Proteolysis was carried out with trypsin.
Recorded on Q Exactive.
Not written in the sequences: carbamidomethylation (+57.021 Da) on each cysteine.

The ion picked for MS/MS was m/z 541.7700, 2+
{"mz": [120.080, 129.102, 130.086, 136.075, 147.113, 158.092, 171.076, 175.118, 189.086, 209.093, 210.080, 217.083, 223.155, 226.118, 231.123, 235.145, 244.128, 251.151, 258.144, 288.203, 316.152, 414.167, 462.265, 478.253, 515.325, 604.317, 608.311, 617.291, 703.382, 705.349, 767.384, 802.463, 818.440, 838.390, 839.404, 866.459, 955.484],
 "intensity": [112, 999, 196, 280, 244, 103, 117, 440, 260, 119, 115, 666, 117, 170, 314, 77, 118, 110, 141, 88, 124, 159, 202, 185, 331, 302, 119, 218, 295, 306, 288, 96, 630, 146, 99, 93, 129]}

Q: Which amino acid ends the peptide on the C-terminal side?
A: Arginine (R)

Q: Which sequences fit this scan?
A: SEVYGPM(+15.99)KR - probable

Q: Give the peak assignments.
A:
175.118,y1
604.317,y5
767.384,y6
866.459,y7
217.083,b2
316.152,b3
158.092,y1-NH3
802.463,y7-CH4SO
189.086,a2
136.075,imm(Y)

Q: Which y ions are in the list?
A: y1, y5, y6 and y7.

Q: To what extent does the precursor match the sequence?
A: Since the calculated m/z is 541.7686, the error works out to +2.6 ppm.